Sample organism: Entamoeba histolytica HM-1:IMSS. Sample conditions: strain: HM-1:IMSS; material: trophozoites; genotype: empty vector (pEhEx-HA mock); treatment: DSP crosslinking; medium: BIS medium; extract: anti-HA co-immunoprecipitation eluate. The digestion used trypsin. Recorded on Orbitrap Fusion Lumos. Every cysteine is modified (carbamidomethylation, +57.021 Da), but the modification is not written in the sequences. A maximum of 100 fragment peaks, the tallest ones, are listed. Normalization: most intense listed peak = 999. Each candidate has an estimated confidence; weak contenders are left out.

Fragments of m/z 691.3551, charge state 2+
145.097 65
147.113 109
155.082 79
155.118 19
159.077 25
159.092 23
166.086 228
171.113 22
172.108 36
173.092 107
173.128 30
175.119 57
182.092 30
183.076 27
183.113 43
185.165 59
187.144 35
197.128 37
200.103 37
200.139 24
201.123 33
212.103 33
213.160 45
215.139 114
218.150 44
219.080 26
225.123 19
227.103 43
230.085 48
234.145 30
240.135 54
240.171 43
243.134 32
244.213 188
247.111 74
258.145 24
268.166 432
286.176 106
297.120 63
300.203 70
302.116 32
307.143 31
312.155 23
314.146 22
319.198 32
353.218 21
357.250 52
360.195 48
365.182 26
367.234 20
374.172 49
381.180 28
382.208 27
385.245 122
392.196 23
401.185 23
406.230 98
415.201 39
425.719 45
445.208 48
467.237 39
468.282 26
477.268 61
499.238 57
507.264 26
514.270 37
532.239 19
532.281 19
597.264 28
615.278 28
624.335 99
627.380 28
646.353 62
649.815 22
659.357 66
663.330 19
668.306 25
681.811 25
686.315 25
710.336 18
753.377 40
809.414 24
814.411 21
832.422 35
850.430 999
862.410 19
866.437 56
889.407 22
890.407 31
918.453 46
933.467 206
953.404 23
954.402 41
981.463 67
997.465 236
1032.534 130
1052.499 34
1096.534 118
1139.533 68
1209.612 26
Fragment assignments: 147.113: y_1 +K, 218.150: y_2 +A, 319.198: y_3 +T, 406.230: y_4 +S, 477.268: y_5 +A, 624.335: y_6 +F, 753.377: y_7 +E, 850.430: y_8 +P, 425.719: y_8++, 997.465: y_9 +M[+15.9949], 499.238: y_9++, 1096.534: y_10 +V, 1209.612: y_11 +I, 173.092: b_2 +AT, 286.176: b_3 +I, 385.245: b_4 +V, 532.281: b_5 +M[+15.9949], 200.139: y_2-H2O, 201.123: y_2-NH3, 832.422: y_8-H2O, 933.467: y_9-CH4SO, 467.237: y_9-CH4SO++, 1032.534: y_10-CH4SO, 155.082: b_2-H2O, 268.166: b_3-H2O, 367.234: b_4-H2O, 468.282: b_5-CH4SO, 514.270: b_5-H2O, 145.097: a_2, 357.250: a_4, 659.357: precursor-CH4SO++, 159.077: int. AS, 185.165: int. IV-CO, 187.144: int. TI-CO, 197.128: int. TI-H2O, 213.160: int. IV, 215.139: int. TI, 227.103: int. PE, 247.111: int. VM[+15.9949], 360.195: int. IVM[+15.9949], 374.172: int. PEF, 445.208: int. PEFA, 532.239: int. PEFAS
Plausible peptides:
1. ATIVM[+15.9949]PEFASTAK | very high
PTMs: oxidation on M5
Formula: C61H100N14O20S
Precursor error: -0.2 ppm
Share of listed intensity explained: 65%
Bond coverage: 11 of 12
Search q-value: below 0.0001